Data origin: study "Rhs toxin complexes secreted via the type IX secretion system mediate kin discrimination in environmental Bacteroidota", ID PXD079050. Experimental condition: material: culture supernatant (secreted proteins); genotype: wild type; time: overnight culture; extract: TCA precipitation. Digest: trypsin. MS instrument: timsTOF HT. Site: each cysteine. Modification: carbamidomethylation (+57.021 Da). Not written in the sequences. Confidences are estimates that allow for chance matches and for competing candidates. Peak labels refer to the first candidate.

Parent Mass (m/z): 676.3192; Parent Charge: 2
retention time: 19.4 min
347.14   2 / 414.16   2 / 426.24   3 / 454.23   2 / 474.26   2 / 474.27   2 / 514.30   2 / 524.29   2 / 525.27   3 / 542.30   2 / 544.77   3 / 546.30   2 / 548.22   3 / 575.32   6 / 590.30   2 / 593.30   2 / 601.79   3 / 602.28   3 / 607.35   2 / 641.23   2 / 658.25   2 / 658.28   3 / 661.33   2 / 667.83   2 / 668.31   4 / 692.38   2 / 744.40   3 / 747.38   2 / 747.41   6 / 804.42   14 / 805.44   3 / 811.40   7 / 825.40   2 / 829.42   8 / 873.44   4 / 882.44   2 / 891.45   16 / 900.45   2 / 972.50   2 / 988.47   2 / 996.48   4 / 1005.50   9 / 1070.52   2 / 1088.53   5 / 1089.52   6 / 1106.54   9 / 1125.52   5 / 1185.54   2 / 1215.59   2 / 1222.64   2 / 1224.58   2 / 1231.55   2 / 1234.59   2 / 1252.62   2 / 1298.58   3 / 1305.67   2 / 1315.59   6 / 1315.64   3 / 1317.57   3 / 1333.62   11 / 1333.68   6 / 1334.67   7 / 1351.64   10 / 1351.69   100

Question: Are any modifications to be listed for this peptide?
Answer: Yes. Mods: deamidation on Q11.

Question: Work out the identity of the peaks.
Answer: 891.45 -> y9; 804.42 -> y8; 1351.64 -> p; 1106.54 -> y11; 1005.50 -> y10; 747.41 -> y7; 1089.52 -> y11-NH3; 575.32 -> y5; 1088.53 -> y11-H2O; 873.44 -> y9-H2O; 602.28 -> y12-NH3++; 544.77 -> y11-H2O++; 548.22 -> b5; 601.79 -> y12-H2O++; 988.47 -> y10-NH3; 347.14 -> b3; 474.27 -> y4

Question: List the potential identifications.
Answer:
1. MNTNSGATTAQ[Deamidated]VR, very likely, 95%

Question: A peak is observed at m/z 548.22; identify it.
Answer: It is b5 at m/z 548.22: the first 5 residues (MNTNS), charge 1+.

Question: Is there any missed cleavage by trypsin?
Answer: No missed sites.